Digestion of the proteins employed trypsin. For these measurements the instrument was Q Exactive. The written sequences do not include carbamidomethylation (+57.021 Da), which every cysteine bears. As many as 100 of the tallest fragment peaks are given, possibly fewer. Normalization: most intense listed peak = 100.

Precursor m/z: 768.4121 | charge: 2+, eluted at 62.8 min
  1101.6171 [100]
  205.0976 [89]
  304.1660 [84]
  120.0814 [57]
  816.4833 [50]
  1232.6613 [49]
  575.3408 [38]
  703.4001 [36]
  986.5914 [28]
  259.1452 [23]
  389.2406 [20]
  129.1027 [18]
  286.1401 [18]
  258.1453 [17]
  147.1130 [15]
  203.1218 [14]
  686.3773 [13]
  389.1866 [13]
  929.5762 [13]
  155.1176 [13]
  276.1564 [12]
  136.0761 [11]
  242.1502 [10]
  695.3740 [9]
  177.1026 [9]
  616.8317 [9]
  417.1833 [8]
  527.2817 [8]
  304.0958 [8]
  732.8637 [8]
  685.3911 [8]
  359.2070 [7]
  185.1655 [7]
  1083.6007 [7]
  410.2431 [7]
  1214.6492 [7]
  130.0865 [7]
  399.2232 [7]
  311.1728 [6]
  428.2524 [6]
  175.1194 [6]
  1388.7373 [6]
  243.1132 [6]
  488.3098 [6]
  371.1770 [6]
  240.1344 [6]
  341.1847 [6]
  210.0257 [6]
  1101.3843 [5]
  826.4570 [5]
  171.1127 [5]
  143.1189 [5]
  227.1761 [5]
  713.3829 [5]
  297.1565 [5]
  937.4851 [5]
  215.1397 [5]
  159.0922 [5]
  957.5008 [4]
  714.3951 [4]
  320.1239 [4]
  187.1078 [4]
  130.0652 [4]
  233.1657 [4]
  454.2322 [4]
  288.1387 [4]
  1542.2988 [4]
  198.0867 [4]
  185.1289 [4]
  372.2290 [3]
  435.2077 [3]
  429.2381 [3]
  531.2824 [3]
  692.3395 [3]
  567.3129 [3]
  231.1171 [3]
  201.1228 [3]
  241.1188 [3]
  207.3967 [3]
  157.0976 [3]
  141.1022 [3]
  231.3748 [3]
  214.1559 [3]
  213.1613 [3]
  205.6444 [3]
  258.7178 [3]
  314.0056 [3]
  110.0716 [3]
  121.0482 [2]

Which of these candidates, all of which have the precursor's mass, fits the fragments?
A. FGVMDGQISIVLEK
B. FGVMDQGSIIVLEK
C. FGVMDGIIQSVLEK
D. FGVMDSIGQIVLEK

C; FGVMDGIIQSVLEK.

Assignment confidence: 99%
Labelled peaks: 147.1130: y1 +K, 276.1564: y2 +E, 389.2406: y3 +L, 488.3098: y4 +V, 575.3408: y5 +S, 703.4001: y6 +Q, 816.4833: y7 +I, 929.5762: y8 +I, 986.5914: y9 +G, 1101.6171: y10 +D, 1232.6613: y11 +M, 616.8317: y11^2+, 1388.7373: y13 +GV, 205.0976: b2 +FG, 304.1660: b3 +V, 435.2077: b4 +M, 129.1027: y1-H2O, 130.0865: y1-NH3, 258.1453: y2-H2O, 685.3911: y6-H2O, 686.3773: y6-NH3, 1083.6007: y10-H2O, 1214.6492: y11-H2O, 177.1026: a2, 143.1189: internal GI-CO, 157.0976: internal GV, 171.1127: internal GI, 185.1655: internal VL-CO, 187.1078: internal SV, 203.1218: internal VM-CO, 213.1613: internal VL, 214.1559: internal IQ-CO, 227.1761: internal II, 231.1171: internal VM, 242.1502: internal IQ, 286.1401: internal DGI, 288.1387: internal GVM, 304.0958: internal MDG, 399.2232: internal DGII, 417.1833: internal MDGI, 428.2524: internal IQSV, 429.2381: internal SVLE, 120.0814: imm(F)